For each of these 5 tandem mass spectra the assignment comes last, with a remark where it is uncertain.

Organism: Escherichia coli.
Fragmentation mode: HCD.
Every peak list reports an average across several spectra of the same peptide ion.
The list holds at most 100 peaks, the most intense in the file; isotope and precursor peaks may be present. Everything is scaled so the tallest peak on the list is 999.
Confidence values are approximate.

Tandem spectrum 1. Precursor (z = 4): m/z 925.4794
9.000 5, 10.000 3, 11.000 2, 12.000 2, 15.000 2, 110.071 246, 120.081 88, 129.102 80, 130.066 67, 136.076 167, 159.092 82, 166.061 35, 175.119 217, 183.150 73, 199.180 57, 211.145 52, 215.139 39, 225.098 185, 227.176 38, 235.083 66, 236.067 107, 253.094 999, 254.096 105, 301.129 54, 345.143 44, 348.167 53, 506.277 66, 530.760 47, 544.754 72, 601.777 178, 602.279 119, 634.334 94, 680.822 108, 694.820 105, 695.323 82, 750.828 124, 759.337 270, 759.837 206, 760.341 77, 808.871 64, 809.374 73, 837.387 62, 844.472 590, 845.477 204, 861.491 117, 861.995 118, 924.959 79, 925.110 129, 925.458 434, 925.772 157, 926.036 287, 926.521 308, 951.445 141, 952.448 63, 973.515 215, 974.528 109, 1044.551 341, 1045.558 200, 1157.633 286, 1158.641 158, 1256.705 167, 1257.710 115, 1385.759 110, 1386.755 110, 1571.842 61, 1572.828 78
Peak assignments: y1 +R 175.12, y4 +TVM 506.28, y5 +Q 634.33, y7 +PI 844.47, y8 +E 973.52, y9 +A 1044.55, y10 +L 1157.63, y11 +V 1256.71, y12 +E 1385.76, int(PI-CO) 183.15, int(LL-CO) 199.18, int(PI) 211.15, int(DH-CO) 225.10, int(LL) 227.18, int(DH) 253.09, int(NW) 301.13, imm. H 110.07, imm. W 159.09, int(DH) M+1 254.10, y7 M+1 845.48, y8 M+1 974.53, y9 M+1 1045.56, y10 M+1 1158.64, y11 M+1 1257.71, y12 M+1 1386.76
Possible peptides:
1. VSKLEVNRDHLLDELDHNWEVLAEPIQTVMR (0.90)
Modified residues: none; Protein: Adenylosuccinate lyase (purB, P0AB89); Residues: 364-394; Organism: Escherichia coli

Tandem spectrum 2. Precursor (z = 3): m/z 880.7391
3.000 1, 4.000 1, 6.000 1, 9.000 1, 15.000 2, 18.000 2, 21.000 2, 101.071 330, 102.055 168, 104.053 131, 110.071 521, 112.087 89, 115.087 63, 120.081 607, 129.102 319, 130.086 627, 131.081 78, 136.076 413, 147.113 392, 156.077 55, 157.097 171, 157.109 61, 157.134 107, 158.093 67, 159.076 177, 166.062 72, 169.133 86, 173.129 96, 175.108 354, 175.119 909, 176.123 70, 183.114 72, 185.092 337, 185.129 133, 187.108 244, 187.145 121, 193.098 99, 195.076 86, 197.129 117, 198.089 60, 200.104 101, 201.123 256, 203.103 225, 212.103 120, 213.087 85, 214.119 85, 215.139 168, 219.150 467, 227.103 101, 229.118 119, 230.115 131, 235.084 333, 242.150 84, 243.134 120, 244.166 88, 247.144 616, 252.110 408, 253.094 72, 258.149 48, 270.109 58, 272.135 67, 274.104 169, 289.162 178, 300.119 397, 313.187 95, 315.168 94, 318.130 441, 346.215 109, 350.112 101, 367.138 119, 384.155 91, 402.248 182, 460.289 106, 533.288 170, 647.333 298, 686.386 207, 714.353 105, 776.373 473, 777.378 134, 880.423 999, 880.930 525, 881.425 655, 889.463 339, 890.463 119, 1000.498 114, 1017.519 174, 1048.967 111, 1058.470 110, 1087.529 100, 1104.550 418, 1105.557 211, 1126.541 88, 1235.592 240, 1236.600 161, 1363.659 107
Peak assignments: y1 +R 175.12, y2 +N 289.16, y3 +I 402.25, y4 +M 533.29, y5 +N 647.33, y6 +E 776.37, y7 +I 889.46, y8 +Q 1017.52, y9 +S 1104.55, y10 +M 1235.59, y11 +Q 1363.66, b2 +VF 247.14, b3 +V 346.22, y1-H2O 157.11, y1-NH3 158.09, y2-NH3 272.14, y8-NH3 1000.50, y9-NH3 1087.53, a2 219.15, int(SAN[+0.9840]) 274.10, int(VQS) 315.17, imm. Q 101.07, imm. E 102.06, imm. M 104.05, imm. R-NH3 112.09, imm. F 120.08, y1 M+1 176.12, y6 M+1 777.38, y7 M+1 890.46, y9 M+1 1105.56, y10 M+1 1236.60
Possible peptides:
1. VFVQSAN[+0.9840]GNEETQMSQIENMINR (0.85)
2. VFVQSANGN[+0.9840]EETQMSQIENMINR (0.15)
The fragments leave the site open.
Modified residues: deamidation on N7; Protein: D-xylose-binding periplasmic protein (xylF, P37387); Residues: 58-80; Organism: Escherichia coli

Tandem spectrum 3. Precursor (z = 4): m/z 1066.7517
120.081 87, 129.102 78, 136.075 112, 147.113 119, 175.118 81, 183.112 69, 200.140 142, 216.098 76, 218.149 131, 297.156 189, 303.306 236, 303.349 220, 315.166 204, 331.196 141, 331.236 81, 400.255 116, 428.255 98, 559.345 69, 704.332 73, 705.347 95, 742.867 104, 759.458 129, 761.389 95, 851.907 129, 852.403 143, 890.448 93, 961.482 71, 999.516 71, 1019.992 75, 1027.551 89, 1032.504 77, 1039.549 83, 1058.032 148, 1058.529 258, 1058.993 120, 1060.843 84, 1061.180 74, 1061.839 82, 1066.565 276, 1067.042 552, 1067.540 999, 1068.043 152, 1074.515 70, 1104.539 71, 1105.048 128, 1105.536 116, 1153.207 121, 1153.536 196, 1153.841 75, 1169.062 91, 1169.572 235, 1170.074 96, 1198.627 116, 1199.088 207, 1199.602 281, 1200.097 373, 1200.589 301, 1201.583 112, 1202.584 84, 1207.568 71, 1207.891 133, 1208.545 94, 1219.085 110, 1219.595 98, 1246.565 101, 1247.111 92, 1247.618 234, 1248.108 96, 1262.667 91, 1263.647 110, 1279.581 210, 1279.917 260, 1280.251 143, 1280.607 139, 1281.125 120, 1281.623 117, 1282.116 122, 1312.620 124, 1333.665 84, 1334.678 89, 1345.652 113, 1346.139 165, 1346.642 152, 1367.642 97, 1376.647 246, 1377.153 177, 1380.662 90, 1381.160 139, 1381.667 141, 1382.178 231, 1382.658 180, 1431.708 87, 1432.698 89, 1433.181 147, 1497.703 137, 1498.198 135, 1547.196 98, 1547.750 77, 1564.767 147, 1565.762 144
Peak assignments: y1 +K 147.11, y3 +PS 331.20, y9 1039.55, y17++ 1019.99, y19++ +GL 1105.05, y20++ +E 1169.57, y21++ +V 1219.09, y22++ +G 1247.62, y24++ +EE 1376.65, y25++ +I 1433.18, y26++ +E 1497.70, y27++ +V 1547.20, y30+++ +GC[+57.0215]F 1153.21, y31+++ +Y 1207.57, y33+++ +TD 1279.58, b3 +VTN 315.17, b4 +L 428.26, b23++ 1281.13, y1-H2O 129.10, y16-H2O++ 961.48, y24-H2O++ 1367.64, b2-H2O 183.11, b3-H2O 297.16, b25-NH3++ 1380.66, a4 400.26, imm. F 120.08, imm. Y 136.08, y19++ M+1 1105.54, y30+++ M+1 1153.54, y20++ M+1 1170.07, y31+++ M+1 1207.89, y21++ M+1 1219.60, y22++ M+1 1248.11, y33+++ M+1 1279.92, y33+++ M+2 1280.25, b23++ M+1 1281.62, b23++ M+2 1282.12, y24++ M+1 1377.15, b25-NH3++ M+1 1381.16, b25-NH3++ M+2 1381.67, b25-NH3++ M+3 1382.18, y26++ M+1 1498.20
Possible peptides:
1. VTNLTDYGC[+57.0215]FVEIEEGVEGLVHVSEM[+15.9949]DWTNKN[+0.9840]IHPSK (0.55)
2. VTNLTDYGC[+57.0215]FVEIEEGVEGLVHVSEM[+15.9949]DWTN[+0.9840]KNIHPSK (0.40)
The fragments leave the site open.
Protein: Small ribosomal subunit protein bS1 (rpsA, P0AG67); Residues: 284-320; Organism: Escherichia coli

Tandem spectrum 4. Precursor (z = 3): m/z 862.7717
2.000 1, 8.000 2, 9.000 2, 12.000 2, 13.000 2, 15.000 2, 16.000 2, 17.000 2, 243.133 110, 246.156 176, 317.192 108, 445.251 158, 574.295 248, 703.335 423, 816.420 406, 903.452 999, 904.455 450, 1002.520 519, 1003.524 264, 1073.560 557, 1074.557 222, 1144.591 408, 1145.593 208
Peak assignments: y2 +AR 246.16, y3 +A 317.19, y4 +Q 445.25, y5 +E 574.30, y6 +E 703.34, y7 +L 816.42, y8 +S 903.45, int(LE) 243.13, y8 M+1 904.46
Possible peptides:
1. VTQQNASLVEEASAAALSLEEQAAR (0.90)
Modified residues: none

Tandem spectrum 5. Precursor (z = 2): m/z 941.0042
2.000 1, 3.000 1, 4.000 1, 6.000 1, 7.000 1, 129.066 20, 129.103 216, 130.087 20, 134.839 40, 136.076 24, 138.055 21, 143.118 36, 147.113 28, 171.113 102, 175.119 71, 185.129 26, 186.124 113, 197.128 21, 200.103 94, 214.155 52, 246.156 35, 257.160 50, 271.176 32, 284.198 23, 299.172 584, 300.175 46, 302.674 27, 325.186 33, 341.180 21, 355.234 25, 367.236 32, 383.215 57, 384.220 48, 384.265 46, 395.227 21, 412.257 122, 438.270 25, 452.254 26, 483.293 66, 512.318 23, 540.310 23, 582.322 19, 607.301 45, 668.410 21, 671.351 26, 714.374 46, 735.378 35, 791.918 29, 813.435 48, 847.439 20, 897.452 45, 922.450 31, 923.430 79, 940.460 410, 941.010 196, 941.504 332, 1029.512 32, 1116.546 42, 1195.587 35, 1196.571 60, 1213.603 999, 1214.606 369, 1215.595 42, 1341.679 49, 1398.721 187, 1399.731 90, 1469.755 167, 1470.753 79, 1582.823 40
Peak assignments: y1 +R 175.12, y2 +A 246.16, y3 +H 383.22, y6 +SMI 714.37, y7 +V 813.44, y9 +SE 1029.51, y10 +S 1116.55, y11 +P 1213.60, y11++ 607.30, y12 +K 1341.68, y12++ 671.35, y13 +G 1398.72, y14 +A 1469.76, y14++ 735.38, y15 +I 1582.82, y15++ 791.92, b2 +VA 171.11, b3 +Q 299.17, b4 +I 412.26, b5 +A 483.29, b6 +G 540.31, b7 +K 668.41, y11-H2O 1195.59, y11-NH3 1196.57, y16-NH3++ 847.44, b4-NH3 395.23, a2 143.12, a3 271.18, a4 384.27, a6 512.32, prec++ 941.01, int(AG) 129.07, int(IA) 185.13, int(GK) 186.12, int(AQ) 200.10, int(AGK) 257.16, int(AQIA) 384.22, b3 M+1 300.18, prec++ M+1 941.50, y11 M+1 1214.61, y11 M+2 1215.60, y13 M+1 1399.73, y14 M+1 1470.75
Possible peptides:
1. VAQIAGKPSSEVSMIHAR (0.99)
Modified residues: none; Protein: Osmotically-inducible putative lipoprotein OsmE (osmE, P0ADB1); Residues: 48-65; Organism: Escherichia coli